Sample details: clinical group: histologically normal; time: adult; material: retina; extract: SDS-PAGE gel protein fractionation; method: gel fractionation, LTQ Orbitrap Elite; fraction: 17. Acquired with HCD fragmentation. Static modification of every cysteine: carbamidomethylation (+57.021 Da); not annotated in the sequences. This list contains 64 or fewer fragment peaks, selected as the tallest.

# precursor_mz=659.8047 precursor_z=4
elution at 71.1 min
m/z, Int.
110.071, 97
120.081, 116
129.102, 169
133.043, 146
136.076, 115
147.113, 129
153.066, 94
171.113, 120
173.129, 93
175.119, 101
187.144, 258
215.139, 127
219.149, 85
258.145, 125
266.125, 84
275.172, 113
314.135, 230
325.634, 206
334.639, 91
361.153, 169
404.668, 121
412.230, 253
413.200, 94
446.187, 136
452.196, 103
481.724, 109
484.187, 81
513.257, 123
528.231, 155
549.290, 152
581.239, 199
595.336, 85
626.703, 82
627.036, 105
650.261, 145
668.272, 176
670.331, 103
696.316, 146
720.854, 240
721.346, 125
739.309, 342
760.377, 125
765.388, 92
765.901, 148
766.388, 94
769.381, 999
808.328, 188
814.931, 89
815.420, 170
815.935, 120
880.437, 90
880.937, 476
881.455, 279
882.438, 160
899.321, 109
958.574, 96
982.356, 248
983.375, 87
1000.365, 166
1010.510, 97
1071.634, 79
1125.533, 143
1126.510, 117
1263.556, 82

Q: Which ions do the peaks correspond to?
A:
- 147.113: y(1)
- 275.172: y(2)
- 412.230: y(3)
- 549.290: y(4)
- 882.438: y(6)
- 670.331: y(10)++
- 720.854: y(11)++
- 769.381: y(12)++
- 513.257: y(12)+++
- 452.196: b(4)
- 581.239: b(5)
- 668.272: b(6)
- 739.309: b(7)
- 129.102: y(1)-H2O
- 258.145: y(2)-NH3
- 760.377: y(12)-H2O++
- 650.261: b(6)-H2O
- 314.135: int(PTD)
- 361.153: int(CTV)
- 413.200: int(VPTD)
- 484.187: int(PPCE)
- 528.231: int(PTDVD)
- 110.071: Imm-H
- 120.081: Imm-F
- 133.043: Imm-C(cam)

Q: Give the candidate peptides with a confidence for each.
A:
#1 PPPCESACTVPTDVDKWFHHQK	0.99

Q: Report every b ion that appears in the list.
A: b4, b5, b6 and b7.

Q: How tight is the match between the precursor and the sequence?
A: By calculation the m/z is 659.8060, which means an error of -1.9 ppm.